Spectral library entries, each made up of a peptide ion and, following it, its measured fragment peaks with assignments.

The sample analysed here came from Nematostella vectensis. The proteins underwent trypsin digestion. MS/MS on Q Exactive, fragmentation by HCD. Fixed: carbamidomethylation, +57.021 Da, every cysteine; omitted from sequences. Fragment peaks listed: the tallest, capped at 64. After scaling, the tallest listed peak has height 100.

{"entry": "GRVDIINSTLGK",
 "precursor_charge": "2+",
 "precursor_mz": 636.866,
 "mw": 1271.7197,
 "data": [[97.932, 3.4], [97.937, 4.6], [110.071, 16.9], [129.102, 34.5, "y1-H2O"], [130.086, 10.5, "y1-NH3"], [136.076, 23.7], [147.113, 22.4, "y1"], [159.114, 2.5], [174.088, 10.8], [184.071, 9.1], [186.124, 13.2, "y2-H2O"], [187.107, 2.9, "y2-NH3"], [193.096, 2.5], [197.103, 3.9, "b2-NH3"], [202.082, 52.7], [204.134, 40.5, "y2"], [207.087, 4.4], [215.139, 3.1], [221.092, 3.1], [235.082, 3.4], [235.144, 13.2], [252.109, 20.4], [253.131, 2.4], [255.145, 13.7], [256.130, 2.3], [258.090, 3.6], [263.139, 12.5], [265.130, 9.8], [266.114, 8.8], [273.155, 9.0], [283.140, 56.2], [284.122, 10.5], [301.151, 100.0], [317.218, 17.0, "y3"], [336.119, 26.2], [357.159, 3.2], [418.269, 2.4, "y4"], [428.227, 10.7, "b4"], [435.188, 11.8], [447.188, 2.6], [460.755, 3.3], [469.758, 2.4, "b9-H2O++"], [509.189, 2.4], [541.306, 4.7, "b5"], [608.263, 9.7], [619.348, 8.8, "y6"], [627.867, 3.7, "precursor-H2O++"], [628.353, 3.8, "precursor-NH3++"], [654.395, 9.6, "b6"], [721.352, 3.2], [746.425, 3.1], [768.438, 7.6, "b7"], [792.382, 3.5], [855.463, 3.3, "b8"], [928.525, 3.1, "a9"], [938.497, 7.8, "b9-H2O"], [956.515, 12.0, "b9"], [1041.597, 7.9, "y10-H2O"], [1069.587, 11.4, "b10"], [1070.603, 3.3], [1116.598, 7.5], [1126.618, 4.3, "b11"], [1144.625, 2.7], [1253.963, 2.5]]}
Estimated confidence: 99%

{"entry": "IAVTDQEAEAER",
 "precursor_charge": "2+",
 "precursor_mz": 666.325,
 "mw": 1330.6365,
 "data": [[101.071, 8.8, "imm(Q)"], [102.055, 2.4, "imm(E)"], [116.496, 2.0], [120.081, 12.0], [129.102, 27.2], [130.086, 3.1], [131.081, 2.4], [143.118, 5.9, "int. AV-CO"], [147.113, 3.8], [157.134, 35.7, "a2"], [159.076, 3.1], [171.113, 3.9, "int. AV"], [173.128, 6.5, "int. VT-CO"], [175.119, 21.0, "y1"], [183.113, 1.9, "int. VT-H2O"], [183.149, 10.2], [185.128, 100.0, "b2"], [199.180, 3.1], [201.123, 16.4, "int. VT"], [210.024, 2.7], [211.144, 6.1], [217.082, 6.7, "int. TD"], [219.113, 3.6], [221.129, 2.2], [227.175, 2.2], [239.176, 10.8], [240.095, 2.6], [272.158, 2.3, "int. AVT"], [284.196, 11.5, "b3"], [290.172, 2.2], [298.138, 3.0], [303.211, 1.9], [304.162, 6.5, "y2"], [345.139, 2.5, "int. TDQ"], [346.714, 2.4], [375.198, 10.8, "y3"], [407.683, 3.8, "y7-H2O++"], [504.240, 10.3, "y4"], [524.732, 3.6, "y9++"], [528.289, 20.5], [574.267, 3.4, "y10++"], [575.276, 22.6, "y5"], [579.333, 8.8], [601.277, 6.6], [610.296, 20.2], [629.321, 2.0], [641.377, 5.9], [657.818, 3.0, "precursor-NH3++"], [704.321, 16.6, "y6"], [775.437, 2.5], [815.346, 8.7, "y7-NH3"], [832.378, 20.9, "y7"], [856.453, 3.1], [862.476, 2.9], [947.404, 42.2, "y8"], [950.506, 7.5], [1031.439, 2.7], [1048.454, 65.1, "y9"], [1067.434, 1.9], [1098.578, 2.5], [1122.531, 13.8], [1137.957, 2.1], [1147.519, 23.9, "y10"], [1218.553, 10.0, "y11"]]}
Estimated confidence: 99%

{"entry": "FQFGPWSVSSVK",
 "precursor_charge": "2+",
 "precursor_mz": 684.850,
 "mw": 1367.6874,
 "data": [[97.935, 3.5], [101.071, 7.8, "imm(Q)"], [102.055, 1.7], [103.054, 1.8], [104.053, 2.7], [110.072, 7.4], [120.081, 100.0, "imm(F)"], [127.087, 2.9, "int. GP-CO"], [129.102, 13.6, "y1-H2O"], [130.086, 5.4, "y1-NH3"], [136.076, 14.2], [143.118, 3.3], [147.113, 6.4, "y1"], [155.081, 1.6, "int. GP"], [159.092, 2.9, "imm(W)"], [165.102, 36.7], [171.113, 3.5], [175.119, 6.2], [186.091, 1.5], [187.144, 3.0], [192.102, 1.5], [201.124, 2.8], [215.102, 4.8], [226.119, 3.1], [231.114, 1.5], [235.142, 5.1], [237.123, 3.8], [239.113, 2.9], [242.080, 5.1], [245.076, 2.9], [248.140, 3.5, "a2"], [256.143, 1.6], [259.108, 14.8, "b2-NH3"], [270.124, 4.0], [271.141, 5.9], [276.134, 39.0, "b2"], [298.118, 1.6], [333.213, 2.6, "y3"], [420.246, 8.6, "y4"], [423.203, 3.6, "b3"], [445.242, 3.6, "y8++"], [460.230, 1.6], [494.301, 4.6], [519.313, 3.7, "y5"], [534.341, 1.6], [556.304, 2.9], [606.346, 8.2, "y6"], [629.384, 1.5], [647.422, 1.5], [653.866, 3.1], [654.366, 3.6], [742.449, 3.0], [775.518, 1.5], [792.423, 2.9, "y7"], [818.395, 1.5], [889.479, 10.1, "y8"], [890.466, 5.5], [946.495, 17.7, "y9"], [987.596, 12.8], [1093.565, 23.8, "y10"], [1100.672, 1.6], [1133.515, 2.4], [1204.593, 2.8], [1306.729, 1.7]]}
Estimated confidence: 99%

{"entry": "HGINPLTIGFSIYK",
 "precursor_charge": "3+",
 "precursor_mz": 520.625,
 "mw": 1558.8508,
 "data": [[110.072, 11.6, "imm(H)"], [120.081, 11.2, "imm(F)"], [129.102, 5.3, "y1-H2O"], [130.086, 4.4, "y1-NH3"], [136.076, 5.8, "imm(Y)"], [147.113, 7.5, "y1"], [171.113, 1.3, "int. GI"], [175.119, 2.9], [183.149, 5.5, "int. PL-CO"], [187.144, 9.2, "int. LT-CO"], [195.087, 4.7, "b2"], [199.108, 1.4], [199.180, 5.0], [211.144, 2.3, "int. PL"], [215.139, 2.7, "int. LT"], [227.175, 3.8], [235.108, 8.0, "int. FS"], [237.626, 1.3], [246.139, 2.8], [260.137, 13.0, "b5++"], [263.103, 2.7], [274.118, 3.5, "int. GFS-H2O"], [285.156, 1.1, "int. GIN"], [292.128, 3.1, "int. GFS"], [294.179, 3.2, "int. PLT-H2O"], [298.213, 1.4], [299.062, 3.9], [300.062, 3.2], [301.058, 1.2], [302.682, 5.0], [308.172, 4.4, "b3"], [310.176, 14.9, "y2"], [312.192, 3.8, "int. PLT"], [358.197, 4.4, "b7-H2O++"], [367.203, 8.6, "b7++"], [369.715, 2.1], [387.202, 4.8], [394.218, 2.2, "a4"], [400.742, 9.3], [405.212, 3.4, "int. IGFS"], [416.035, 1.1], [422.214, 100.0, "b4"], [443.250, 2.5, "b9-H2O++"], [464.777, 8.7], [504.277, 1.3], [510.292, 5.1, "y4"], [514.619, 3.2, "precursor-H2O+++"], [515.290, 2.3], [551.294, 2.8], [560.301, 1.1, "b11-H2O++"], [604.354, 1.4, "a6"], [617.354, 3.7], [632.352, 5.8, "b6"], [657.359, 5.1, "y5"], [663.374, 2.0], [714.381, 26.8, "y6"], [715.505, 1.2], [730.442, 3.0], [733.401, 3.1, "b7"], [776.475, 2.0], [813.517, 3.8], [827.462, 10.4, "y7"], [831.489, 4.0], [928.514, 21.9, "y8"]]}
Estimated confidence: 99%